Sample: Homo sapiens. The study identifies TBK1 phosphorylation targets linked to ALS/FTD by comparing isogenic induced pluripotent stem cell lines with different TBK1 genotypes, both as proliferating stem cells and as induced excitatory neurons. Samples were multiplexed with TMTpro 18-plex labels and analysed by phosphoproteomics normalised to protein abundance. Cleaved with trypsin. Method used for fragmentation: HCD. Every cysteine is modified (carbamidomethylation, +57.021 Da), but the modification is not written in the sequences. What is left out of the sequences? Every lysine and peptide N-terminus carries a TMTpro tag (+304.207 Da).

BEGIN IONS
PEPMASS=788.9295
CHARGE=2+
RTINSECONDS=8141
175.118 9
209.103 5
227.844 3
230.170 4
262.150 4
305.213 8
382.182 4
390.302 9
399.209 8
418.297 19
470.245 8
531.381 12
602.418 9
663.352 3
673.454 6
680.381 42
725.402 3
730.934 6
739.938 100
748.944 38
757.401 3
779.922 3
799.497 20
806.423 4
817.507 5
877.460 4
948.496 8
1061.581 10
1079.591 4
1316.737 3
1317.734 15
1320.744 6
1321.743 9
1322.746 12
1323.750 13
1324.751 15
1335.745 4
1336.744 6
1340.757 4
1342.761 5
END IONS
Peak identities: 739.938 -> precursor-H3PO4++ | 680.381 -> y6 | 799.497 -> b6-H3PO4 | 418.297 -> b1 | 531.381 -> b2 | 1061.581 -> y11-H3PO4 | 602.418 -> b3 | 175.118 -> y1 | 390.302 -> a1 | 399.209 -> y3 | 470.245 -> y4 | 948.496 -> y10-H3PO4 | 305.213 -> tag ion | 673.454 -> b4 | 209.103 -> int AH | 806.423 -> y8-H3PO4 | 382.182 -> y3-NH3 | 877.460 -> y9-H3PO4 | 262.150 -> y2 | 779.922 -> precursor-H2O++ | 663.352 -> y6-NH3
Likeliest peptide: LLAAGS[+79.9663]PLAHSR
Est. probability: 0.99
Close rivals: -
Modifications: phosphorylation on S6
Error: -0.9 ppm
Source protein: Palmitoyltransferase ZDHHC14 (ZDHHC14, Q8IZN3)
Residues: 450-461
Neutral mass: 1575.844 Da
Residues the ladder does not order: G5-S6, P7-L8